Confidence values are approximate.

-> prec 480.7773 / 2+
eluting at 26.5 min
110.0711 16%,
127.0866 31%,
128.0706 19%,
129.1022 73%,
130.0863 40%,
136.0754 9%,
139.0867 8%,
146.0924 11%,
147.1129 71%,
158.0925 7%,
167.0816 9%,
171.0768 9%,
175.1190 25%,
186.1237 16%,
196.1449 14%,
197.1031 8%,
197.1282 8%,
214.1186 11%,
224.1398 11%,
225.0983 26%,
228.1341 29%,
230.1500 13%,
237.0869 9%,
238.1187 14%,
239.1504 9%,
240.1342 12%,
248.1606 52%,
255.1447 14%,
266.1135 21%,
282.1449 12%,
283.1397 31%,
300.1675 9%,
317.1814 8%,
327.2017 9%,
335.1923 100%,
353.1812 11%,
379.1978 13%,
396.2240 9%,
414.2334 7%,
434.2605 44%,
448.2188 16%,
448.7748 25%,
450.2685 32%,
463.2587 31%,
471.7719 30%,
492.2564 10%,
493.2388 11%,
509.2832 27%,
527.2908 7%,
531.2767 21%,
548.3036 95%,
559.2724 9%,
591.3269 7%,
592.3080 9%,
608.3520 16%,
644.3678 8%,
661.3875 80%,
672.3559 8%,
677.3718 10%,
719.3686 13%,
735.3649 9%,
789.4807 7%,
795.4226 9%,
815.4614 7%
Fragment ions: [(147.1129, "y1 +K"), (248.1606, "y2 +T"), (335.1923, "y3 +S"), (434.2605, "y4 +V"), (548.3036, "y5 +N"), (661.3875, "y6 +L"), (789.4807, "y7 +K"), (300.1675, "b2 +(+43.01)-QK"), (527.2908, "b4 +LN"), (129.1022, "y1-H2O"), (130.0863, "y1-NH3"), (230.1500, "y2-H2O"), (317.1814, "y3-H2O"), (531.2767, "y5-NH3"), (283.1397, "b2-NH3"), (396.2240, "b3-NH3"), (509.2832, "b4-H2O"), (255.1447, "b4-H2O 2+"), (608.3520, "b5-H2O"), (471.7719, "parent-H2O 2+"), (186.1237, "int NV-CO"), (214.1186, "int NV"), (228.1341, "int LN"), (327.2017, "int LNV"), (414.2334, "int LNVS")]
Candidate sequences:
1) (+43.01)-QKLNVSTK	99%
Calculated monoisotopic mass: 959.5400 Da; Explained intensity: 61%; From protein: Myosin-11 (MYH11, P35749); Residues: 1330-1337; Order not shown by the fragments: none

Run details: The sample was sourced from Homo sapiens. The sample: clinical group: histologically normal; time: adult; material: urinary bladder; extract: SDS-PAGE gel protein fractionation; method: gel fractionation, LTQ Orbitrap Elite; fraction: 08. Digested with trypsin. Fragmentation by HCD.